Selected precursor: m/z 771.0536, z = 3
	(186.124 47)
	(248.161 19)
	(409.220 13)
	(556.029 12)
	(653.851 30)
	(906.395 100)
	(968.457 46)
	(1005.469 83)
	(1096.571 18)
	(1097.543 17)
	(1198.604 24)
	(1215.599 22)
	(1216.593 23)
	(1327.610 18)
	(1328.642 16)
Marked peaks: 248.161 y_2 +TK, 968.457 y_8, 1096.571 y_9 +K, 653.851 y_11^2 +PL, 906.395 b_8, 1005.469 b_9 +V, 1215.599 b_11 +PL, 1216.593 b_11+i
Best candidate: AAFERESDVPLKSEEFEVTK
Posterior probability: 0.90
Other contenders: none in contention
Elemental formula: C102H159N25O36; Calculated monoisotopic mass: 2310.1380 Da; Matched intensity: 70%; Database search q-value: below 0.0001; Species: Mus musculus; Observed mass: 2310.139 Da; Residues the ladder does not order: A1-D8, P10-L11, S13-V18, T19-K20

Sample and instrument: The sample was sourced from Mus musculus. Digestion protease: trypsin. Instrument: Orbitrap Exploris 480 (fragmentation by HCD).